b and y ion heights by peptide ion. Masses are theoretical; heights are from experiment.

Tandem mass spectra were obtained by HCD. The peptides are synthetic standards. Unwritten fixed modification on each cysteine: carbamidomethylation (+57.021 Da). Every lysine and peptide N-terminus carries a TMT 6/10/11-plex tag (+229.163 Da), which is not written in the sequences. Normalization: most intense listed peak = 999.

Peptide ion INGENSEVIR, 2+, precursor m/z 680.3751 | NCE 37
mz:175.119 int:999 "y1"
mz:288.203 int:90 "y2"
mz:343.254 int:350 "b1"
mz:387.271 int:330 "y3"
mz:457.297 int:170 "b2"
mz:514.319 int:100 "b3"
mz:516.314 int:50 "y4"
mz:603.346 int:90 "y5"
mz:643.361 int:260 "b4"
mz:717.389 int:230 "y6"
mz:757.404 int:270 "b5"
mz:844.436 int:250 "b6"
mz:846.432 int:50 "y7"
mz:903.453 int:210 "y8"
mz:973.479 int:839 "b7"
mz:1017.496 int:659 "y9"
mz:1072.547 int:360 "b8"
mz:1185.631 int:260 "b9"

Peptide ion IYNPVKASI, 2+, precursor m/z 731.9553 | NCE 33
mz:219.134 int:50 "y2"
mz:343.254 int:999 "b1"
mz:422.279 int:40 "y6^2"
mz:506.318 int:460 "b2"
mz:587.373 int:859 "b6^2"
mz:620.361 int:829 "b3"
mz:622.892 int:899 "b7^2"
mz:647.429 int:380 "y4"
mz:666.408 int:669 "b8^2"
mz:717.413 int:90 "b4"
mz:746.497 int:60 "y5"
mz:816.482 int:180 "b5"
mz:843.550 int:849 "y6"
mz:957.593 int:380 "y7"
mz:1120.656 int:639 "y8"

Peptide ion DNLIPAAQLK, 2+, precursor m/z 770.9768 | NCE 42
mz:345.197 int:350 "b1"
mz:376.276 int:320 "y1"
mz:459.240 int:999 "b2"
mz:489.360 int:200 "y2"
mz:572.324 int:869 "b3"
mz:617.418 int:100 "y3"
mz:685.408 int:330 "b4"
mz:688.456 int:120 "y4"
mz:759.493 int:70 "y5"
mz:782.461 int:20 "b5"
mz:853.498 int:40 "b6"
mz:856.545 int:420 "y6"
mz:924.535 int:20 "b7"
mz:969.629 int:30 "y7"
mz:1052.594 int:10 "b8"

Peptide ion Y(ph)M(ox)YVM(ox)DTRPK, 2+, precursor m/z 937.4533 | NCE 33
mz:376.276 int:30 "y1"
mz:473.200 int:100 "b1"
mz:473.328 int:250 "y2"
mz:620.235 int:30 "b2"
mz:629.430 int:50 "y3"
mz:701.293 int:30 "b8^2"
mz:730.477 int:999 "y4"
mz:783.299 int:40 "b3"
mz:845.504 int:50 "y5"
mz:882.367 int:60 "b4"
mz:992.540 int:30 "y6"
mz:1144.429 int:170 "b6"

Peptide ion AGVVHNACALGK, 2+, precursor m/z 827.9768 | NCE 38
mz:301.207 int:190 "b1"
mz:358.229 int:400 "b2"
mz:376.276 int:270 "y1"
mz:404.237 int:70 "b6^2"
mz:433.297 int:509 "y2"
mz:439.756 int:40 "b7^2"
mz:457.297 int:999 "b3"
mz:519.771 int:30 "b8^2"
mz:546.381 int:280 "y3"
mz:550.298 int:100 "y8^2"
mz:555.290 int:40 "b9^2"
mz:556.366 int:759 "b4"
mz:599.832 int:40 "y9^2"
mz:617.418 int:200 "y4"
mz:677.877 int:60 "y11^2"
mz:693.424 int:350 "b5"
mz:777.449 int:290 "y5"
mz:807.467 int:270 "b6"
mz:848.486 int:380 "y6"
mz:878.505 int:150 "b7"
mz:962.529 int:450 "y7"
mz:1038.535 int:110 "b8"
mz:1099.588 int:370 "y8"
mz:1109.572 int:130 "b9"
mz:1198.656 int:190 "y9"
mz:1222.656 int:90 "b10"
mz:1279.678 int:40 "b11"
mz:1354.746 int:60 "y11"

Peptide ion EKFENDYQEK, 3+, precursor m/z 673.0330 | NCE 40
mz:358.739 int:90 "b2^2"
mz:359.213 int:150 "b1"
mz:376.276 int:370 "y1"
mz:432.273 int:70 "b3^2"
mz:496.794 int:180 "b4^2"
mz:505.318 int:380 "y2"
mz:553.816 int:120 "b5^2"
mz:611.329 int:999 "b6^2"
mz:633.377 int:240 "y3"
mz:692.861 int:100 "b7^2"
mz:716.471 int:60 "b2"
mz:756.890 int:110 "b8^2"
mz:796.440 int:360 "y4"
mz:821.412 int:60 "b9^2"
mz:829.943 int:50 "y9^2"
mz:911.467 int:90 "y5"
mz:992.582 int:60 "b4"
mz:1025.510 int:110 "y6"
mz:1106.625 int:40 "b5"
mz:1154.553 int:70 "y7"
mz:1221.652 int:180 "b6"
mz:1301.621 int:50 "y8"
mz:1384.715 int:40 "b7"
mz:1512.773 int:20 "b8"
mz:1641.816 int:10 "b9"

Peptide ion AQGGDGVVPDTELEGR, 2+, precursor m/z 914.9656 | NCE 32
mz:175.119 int:154 "y1"
mz:232.140 int:384 "y2"
mz:301.207 int:307 "b1"
mz:429.266 int:230 "b2"
mz:474.267 int:230 "y4"
mz:658.336 int:845 "b5"
mz:704.357 int:999 "y6"
mz:715.357 int:77 "b6"
mz:814.426 int:461 "b7"
mz:913.494 int:922 "b8"
mz:916.437 int:538 "y8"
mz:1015.505 int:154 "y9"
mz:1125.574 int:538 "b10"
mz:1171.595 int:768 "y11"
mz:1355.664 int:77 "b12"
mz:1400.665 int:230 "y14"
mz:1528.724 int:77 "y15"
mz:1597.791 int:77 "b14"